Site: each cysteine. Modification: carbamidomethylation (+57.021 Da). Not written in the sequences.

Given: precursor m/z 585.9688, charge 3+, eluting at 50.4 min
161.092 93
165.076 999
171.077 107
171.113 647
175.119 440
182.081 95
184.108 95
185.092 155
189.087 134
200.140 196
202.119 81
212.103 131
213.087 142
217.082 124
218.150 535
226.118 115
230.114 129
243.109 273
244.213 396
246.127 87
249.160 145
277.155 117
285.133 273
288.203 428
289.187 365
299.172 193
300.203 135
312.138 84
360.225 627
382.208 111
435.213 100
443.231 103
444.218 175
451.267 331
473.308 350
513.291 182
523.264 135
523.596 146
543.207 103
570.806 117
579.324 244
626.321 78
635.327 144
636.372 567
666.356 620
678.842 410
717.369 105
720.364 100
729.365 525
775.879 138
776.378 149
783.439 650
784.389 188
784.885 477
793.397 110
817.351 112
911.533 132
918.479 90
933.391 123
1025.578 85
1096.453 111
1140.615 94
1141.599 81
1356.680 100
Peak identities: 218.150 y2 +AK | 289.187 y3 +A | 360.225 y4 +A | 473.308 y5 +I | 636.372 y6 +Y | 783.439 y7 +F | 911.533 y8 +K | 1025.578 y9 +N | 513.291 y9^2+ | 1140.615 y10 +D | 570.806 y10^2+ | 635.327 y11^2+ +E | 1356.680 y12 +S | 678.842 y12^2+ | 729.365 y13^2+ +T | 793.397 y14^2+ +Q | 171.113 b2 +GL | 299.172 b3 +Q | 200.140 y2-H2O | 626.321 y11-H2O^2+ | 720.364 y13-H2O^2+ | 784.389 y14-H2O^2+ | 784.885 y14-NH3^2+ | 382.208 b4-H2O | 161.092 internal TS-CO | 171.077 internal TS-H2O | 189.087 internal TS | 202.119 internal QT-CO | 212.103 internal QT-H2O | 217.082 internal SE | 230.114 internal QT | 249.160 internal YI-CO | 277.155 internal YI
Top hit: GLQTSEDNKFYIAAAK (0.99)
Chemical formula: C78H122N20O26
Calculated monoisotopic mass: 1754.8839 Da
Precursor mass error: +0.4 ppm
Share of listed intensity explained: 55%
Bond coverage: 13 of 15
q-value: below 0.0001
Protein match: Calreticulin (CRT, P83003)
Residues: 55-70
Taxon: Entamoeba histolytica
Neutral mass: 1754.885 Da

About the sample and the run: Sample organism: Entamoeba histolytica HM-1:IMSS. Sample details: strain: HM-1:IMSS; material: trophozoites; genotype: empty vector (pEhEx-HA mock); treatment: DSP crosslinking; medium: BIS medium; extract: anti-HA co-immunoprecipitation eluate. Enzyme: trypsin. Note that the instrument was Orbitrap Fusion Lumos.